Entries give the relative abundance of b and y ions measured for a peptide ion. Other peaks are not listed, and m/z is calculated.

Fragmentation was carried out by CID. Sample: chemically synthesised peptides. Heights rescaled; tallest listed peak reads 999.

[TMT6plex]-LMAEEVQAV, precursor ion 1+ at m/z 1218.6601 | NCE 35
343.2543:20 (b1)
474.2948:100 (b2)
545.3318:100 (b3)
674.3745:270 (b4)
803.4171:819 (b5)
902.4855:839 (b6)
1030.5441:999 (b7)
1101.5812:879 (b8)

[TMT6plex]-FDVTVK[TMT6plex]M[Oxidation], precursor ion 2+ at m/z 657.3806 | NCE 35
377.2386:160 (b1)
492.2656:999 (b2)
523.3112:120 (y2)
574.8576:699 (b6 2+)
591.3340:240 (b3)
622.3796:70 (y3)
692.3817:120 (b4)
723.4272:180 (y4)
791.4501:160 (b5)
822.4957:430 (y5)
937.5226:130 (y6)
1148.7080:10 (b6)

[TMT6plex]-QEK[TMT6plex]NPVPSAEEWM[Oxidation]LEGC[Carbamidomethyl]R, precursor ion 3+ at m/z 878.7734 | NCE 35
358.2288:24 (b1)
392.1711:71 (y3)
422.7683:71 (b3 2+)
479.7897:309 (b4 2+)
487.2714:48 (b2)
528.3161:285 (b5 2+)
577.8503:880 (b6 2+)
634.2977:24 (y5)
648.7710:48 (y10 2+)
669.8927:48 (b8 2+)
692.2870:999 (y11 2+)
705.4113:48 (b9 2+)
740.8134:48 (y12 2+)
769.9326:71 (b10 2+)
781.3331:24 (y6)
790.3476:48 (y13 2+)
834.4539:214 (b11 2+)
838.8740:71 (y14 2+)
844.5293:48 (b3)
927.4935:24 (b12 2+)
958.5722:71 (b4)
967.4124:48 (y7)
1001.0112:48 (b13 2+)
1057.5532:24 (b14 2+)
1096.4551:48 (y8)
1122.0746:119 (b15 2+)
1139.0457:24 (y17 2+)
1154.6934:119 (b6)
1225.4977:24 (y9)
1230.6006:48 (b17 2+)
1480.6195:309 (y12)

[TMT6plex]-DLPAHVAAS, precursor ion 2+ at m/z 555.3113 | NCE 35
345.1971:30 (b1)
347.1925:20 (y4)
382.2186:250 (b5 2+)
383.2163:999 (y8 2+)
431.7528:879 (b6 2+)
458.2812:20 (b2)
467.2714:150 (b7 2+)
484.2514:10 (y5)
502.7899:70 (b8 2+)
626.3711:100 (b4)
763.4300:50 (b5)
765.4254:40 (y8)

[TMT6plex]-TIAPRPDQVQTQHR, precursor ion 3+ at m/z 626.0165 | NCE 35
312.1779:20 (y2)
331.2179:40 (b1)
384.7092:150 (y6 2+)
433.2765:20 (b6 2+)
440.2365:30 (y3)
444.3019:50 (b2)
448.7385:10 (y7 2+)
490.7899:999 (b7 2+)
506.2520:10 (y8 2+)
515.3391:130 (b3)
541.2841:50 (y4)
554.7783:100 (y9 2+)
604.3535:160 (b9 2+)
668.3828:30 (b10 2+)
669.3427:80 (y5)
681.3553:40 (y11 2+)
716.8738:50 (y12 2+)
718.9066:30 (b11 2+)
768.4929:70 (b5)
773.4158:110 (y13 2+)
782.9359:230 (b12 2+)
851.4653:340 (b13 2+)
896.4697:420 (y7)
980.5726:20 (b7)
1108.6312:60 (b8)

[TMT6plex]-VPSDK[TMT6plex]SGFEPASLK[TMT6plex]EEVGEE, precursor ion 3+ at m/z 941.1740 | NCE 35
329.2386:140 (b1)
493.3078:20 (b5 2+)
513.3234:10 (b3)
536.8238:10 (b6 2+)
565.3345:20 (b7 2+)
624.8297:40 (y9 2+)
628.3503:310 (b4)
638.8687:30 (b8 2+)
703.3900:270 (b9 2+)
708.8746:20 (y11 2+)
751.9164:20 (b10 2+)
773.3959:30 (y12 2+)
787.4349:30 (b11 2+)
887.4930:30 (b13 2+)
918.9568:40 (y15 2+)
985.6083:10 (b5)
1048.5360:60 (y7)
1066.1219:20 (b14 2+)
1097.5858:999 (y16 2+)
1129.6617:10 (b7)
1130.6432:20 (b15 2+)
1155.0992:60 (y17 2+)
1161.6200:20 (y8)
1195.1646:20 (b16 2+)
1198.6154:20 (y18 2+)
1247.1417:709 (y19 2+)
1248.6521:260 (y9)
1319.6892:10 (y10)
1405.7727:20 (b9)
1416.7419:180 (y11)
1545.7845:20 (y12)
1749.8744:10 (y14)
1836.9065:10 (y15)

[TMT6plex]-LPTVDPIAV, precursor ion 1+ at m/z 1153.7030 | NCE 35
343.2543:50 (b1)
399.2602:20 (y4)
541.3547:30 (b3)
640.4232:70 (b4)
755.4501:999 (b5)
811.4560:150 (y8)
852.5028:10 (b6)
965.5869:120 (b7)
1036.6240:170 (b8)

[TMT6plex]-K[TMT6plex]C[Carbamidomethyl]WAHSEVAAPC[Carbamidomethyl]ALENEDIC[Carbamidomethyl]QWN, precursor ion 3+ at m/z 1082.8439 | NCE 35
502.7912:10 (b4 2+)
571.3207:100 (b5 2+)
587.4281:10 (b1)
607.2293:30 (y4)
614.8367:40 (b6 2+)
679.3580:230 (b7 2+)
720.3134:20 (y5)
728.8922:180 (b8 2+)
764.4108:380 (b9 2+)
799.9293:999 (b10 2+)
848.4557:10 (b11 2+)
928.4710:80 (b12 2+)
933.5381:10 (b3)
964.3829:80 (y7)
1004.5752:30 (b4)
1020.5316:120 (b14 2+)
1085.0529:20 (b15 2+)
1141.6340:60 (b5)
1206.5957:70 (b17 2+)
1207.4684:100 (y9)
1264.1091:260 (b18 2+)
1320.5525:330 (y10)
1330.5518:30 (y22 2+)
1357.7087:10 (b7)
1391.5896:20 (y11)
1400.6665:60 (b20 2+)
1456.7771:30 (b8)
1464.6958:150 (b21 2+)
1527.8142:20 (b9)
1598.8513:70 (b10)
1648.6730:140 (y13)
1719.7101:30 (y14)
1790.7472:10 (y15)

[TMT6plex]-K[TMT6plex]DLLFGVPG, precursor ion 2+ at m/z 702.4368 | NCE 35
464.8152:20 (b4 2+)
538.3494:50 (b5 2+)
566.8602:360 (b6 2+)
616.3943:999 (b7 2+)
664.9208:10 (b8 2+)
928.6232:10 (b4)
1132.7130:20 (b6)
1231.7815:100 (b7)

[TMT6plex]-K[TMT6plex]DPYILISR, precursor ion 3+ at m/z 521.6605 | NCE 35
294.2177:20 (b1 2+)
351.7312:999 (b2 2+)
481.7892:20 (b4 2+)
538.3312:20 (b5 2+)
594.8733:30 (b6 2+)
651.4153:20 (b7 2+)
694.9313:20 (b8 2+)
702.4550:20 (b2)
861.5193:350 (y7)

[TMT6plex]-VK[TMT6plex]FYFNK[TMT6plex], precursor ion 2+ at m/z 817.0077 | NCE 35
329.2386:180 (b1)
376.2757:519 (y1)
474.2631:30 (y5 2+)
490.3187:400 (y2)
498.8178:40 (b4 2+)
572.3520:100 (b5 2+)
629.3734:380 (b6 2+)
637.3871:619 (y3)
652.8920:999 (y6 2+)
686.4965:919 (b2)
800.4504:939 (y4)
833.5649:450 (b3)
947.5188:899 (y5)
996.6282:420 (b4)
1143.6967:340 (b5)
1257.7396:470 (b6)
1304.7767:659 (y6)